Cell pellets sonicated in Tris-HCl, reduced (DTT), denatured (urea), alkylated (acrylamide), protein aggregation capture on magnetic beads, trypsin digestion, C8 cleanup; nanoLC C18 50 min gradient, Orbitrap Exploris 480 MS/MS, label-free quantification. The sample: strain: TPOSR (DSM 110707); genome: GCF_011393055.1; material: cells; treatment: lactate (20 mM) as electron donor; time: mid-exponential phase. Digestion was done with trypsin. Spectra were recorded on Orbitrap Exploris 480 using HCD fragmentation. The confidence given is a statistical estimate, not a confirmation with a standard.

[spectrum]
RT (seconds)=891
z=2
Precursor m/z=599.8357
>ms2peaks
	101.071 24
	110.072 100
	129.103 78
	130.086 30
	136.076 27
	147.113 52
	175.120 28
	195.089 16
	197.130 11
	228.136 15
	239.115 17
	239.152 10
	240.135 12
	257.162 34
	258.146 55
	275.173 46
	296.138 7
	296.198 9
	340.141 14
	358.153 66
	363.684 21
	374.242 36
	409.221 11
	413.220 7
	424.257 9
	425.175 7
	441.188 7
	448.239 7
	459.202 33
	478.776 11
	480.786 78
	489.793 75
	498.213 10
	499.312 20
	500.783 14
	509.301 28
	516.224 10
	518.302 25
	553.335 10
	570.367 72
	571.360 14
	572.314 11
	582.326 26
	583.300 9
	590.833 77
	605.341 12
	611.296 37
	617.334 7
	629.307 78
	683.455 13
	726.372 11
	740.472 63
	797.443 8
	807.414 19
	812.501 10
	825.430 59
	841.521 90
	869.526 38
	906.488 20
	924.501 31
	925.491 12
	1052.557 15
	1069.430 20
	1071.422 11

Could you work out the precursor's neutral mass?
The neutral mass is 1197.657 Da, from (m/z − 1.00728) × 2.

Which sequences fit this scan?
YGHTGLPVVQK
Reliability: 0.99

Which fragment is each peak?
immonium H at 110.07 | y8 at 841.52 | b6 at 629.31 | y9-H2O++ at 480.79 | y1-H2O at 129.10 | parent-H2O++ at 590.83 | y9++ at 489.79 | y5 at 570.37 | b3 at 358.15 | y7 at 740.47 | b8 at 825.43 | y2-NH3 at 258.15 | y1 at 147.11 | y2 at 275.17 | b6-H2O at 611.30 | y3 at 374.24 | y2-H2O at 257.16 | b4 at 459.20 | b9 at 924.50 | y1-NH3 at 130.09 | y10-H2O++ at 509.30 | immonium Y at 136.08 | y10++ at 518.30 | immonium Q at 101.07 | b7++ at 363.68 | b9-H2O at 906.49 | b8-H2O at 807.41 | internal HT at 239.12 | internal GH at 195.09 | internal VQ at 228.14 | b10 at 1052.56 | b3-H2O at 340.14 | y6 at 683.46 | internal HTGL at 409.22 | internal PV at 197.13 | b5 at 516.22 | y5-NH3 at 553.34 | b5-H2O at 498.21 | internal PVV at 296.20 | internal PVVQ at 424.26 | b4-H2O at 441.19 | b8++ at 413.22 | internal GHT at 296.14

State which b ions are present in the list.
b3, b4, b5, b6, b7, b8, b9 and b10.